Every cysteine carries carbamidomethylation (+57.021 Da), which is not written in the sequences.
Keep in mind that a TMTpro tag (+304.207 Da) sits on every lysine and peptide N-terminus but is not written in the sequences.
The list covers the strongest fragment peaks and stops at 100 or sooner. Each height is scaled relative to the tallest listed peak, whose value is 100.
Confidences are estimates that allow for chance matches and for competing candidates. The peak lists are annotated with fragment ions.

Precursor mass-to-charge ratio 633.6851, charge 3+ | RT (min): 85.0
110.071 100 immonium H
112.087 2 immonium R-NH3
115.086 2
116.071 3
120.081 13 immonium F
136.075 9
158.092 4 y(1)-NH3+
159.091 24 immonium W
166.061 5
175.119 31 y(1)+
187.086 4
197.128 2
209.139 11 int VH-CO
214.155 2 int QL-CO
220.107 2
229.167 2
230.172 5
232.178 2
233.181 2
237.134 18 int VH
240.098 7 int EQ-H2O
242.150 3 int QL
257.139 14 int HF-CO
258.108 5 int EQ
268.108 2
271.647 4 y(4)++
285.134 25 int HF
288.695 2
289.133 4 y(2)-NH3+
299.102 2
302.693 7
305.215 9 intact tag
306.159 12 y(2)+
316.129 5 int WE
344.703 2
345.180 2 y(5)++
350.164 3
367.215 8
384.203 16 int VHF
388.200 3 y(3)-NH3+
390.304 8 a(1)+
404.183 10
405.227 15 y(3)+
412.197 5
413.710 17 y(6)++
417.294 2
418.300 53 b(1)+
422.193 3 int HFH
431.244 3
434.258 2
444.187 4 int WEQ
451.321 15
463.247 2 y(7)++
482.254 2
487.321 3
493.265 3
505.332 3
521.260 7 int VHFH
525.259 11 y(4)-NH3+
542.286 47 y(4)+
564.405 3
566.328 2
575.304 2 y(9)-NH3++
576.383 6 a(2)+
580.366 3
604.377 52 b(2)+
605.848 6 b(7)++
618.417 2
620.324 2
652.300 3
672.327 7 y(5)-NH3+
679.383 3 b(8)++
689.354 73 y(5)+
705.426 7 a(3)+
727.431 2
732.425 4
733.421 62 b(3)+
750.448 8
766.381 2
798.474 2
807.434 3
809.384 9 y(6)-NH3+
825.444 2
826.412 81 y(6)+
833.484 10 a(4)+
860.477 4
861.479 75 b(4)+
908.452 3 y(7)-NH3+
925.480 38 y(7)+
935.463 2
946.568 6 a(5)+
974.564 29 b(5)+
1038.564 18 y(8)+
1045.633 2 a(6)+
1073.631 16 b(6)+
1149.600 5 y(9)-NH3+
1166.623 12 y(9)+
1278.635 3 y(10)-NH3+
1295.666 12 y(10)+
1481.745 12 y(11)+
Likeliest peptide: LWEQLVHFHVMR (prob. 99%)
Mods: only the fixed ones
Monoisotopic mass: 1898.0310 Da
Cleavages seen: 11 of 11
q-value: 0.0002
Species: Homo sapiens
Neutral mass: 1898.033 Da

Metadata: Sample source (organism): Homo sapiens. Recorded for this sample: material: cells. Protease: trypsin. Precursors were fragmented using HCD.